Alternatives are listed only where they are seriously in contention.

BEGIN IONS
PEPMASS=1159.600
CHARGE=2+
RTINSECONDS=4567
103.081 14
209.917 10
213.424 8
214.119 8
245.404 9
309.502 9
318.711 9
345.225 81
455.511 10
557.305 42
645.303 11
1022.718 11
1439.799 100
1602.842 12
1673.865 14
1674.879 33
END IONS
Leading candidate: VGC[Carbamidomethyl]TNIAYPTLVVELMPN[Deamidated]GLR
Reliability: 90%
PTMs: carbamidomethylation on C3 and deamidation on N18
Explained intensity: 65%
Backbone bonds with an ion: 5 of 20
Stretches of unproven order: V1-I6, P9-M16, P17-N18, G19-R21
Ions assigned: 345.23 = y3, 557.31 = y5, 645.30 = b6, 1439.80 = y13, 1602.84 = y14

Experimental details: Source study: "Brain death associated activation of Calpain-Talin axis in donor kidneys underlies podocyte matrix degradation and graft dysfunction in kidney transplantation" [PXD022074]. Source organism: Homo sapiens. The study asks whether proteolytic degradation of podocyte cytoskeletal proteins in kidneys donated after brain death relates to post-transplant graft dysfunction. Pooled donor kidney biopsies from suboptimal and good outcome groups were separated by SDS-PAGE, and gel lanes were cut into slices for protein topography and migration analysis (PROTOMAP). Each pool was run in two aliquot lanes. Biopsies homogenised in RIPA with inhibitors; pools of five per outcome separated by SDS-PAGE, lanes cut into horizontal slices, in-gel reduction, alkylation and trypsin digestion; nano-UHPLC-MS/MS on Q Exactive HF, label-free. Sample details: run type: fraction series; material: kidney cortex biopsy, pooled; fraction: gel slice 10. The protease here was trypsin. Run on Q Exactive HF.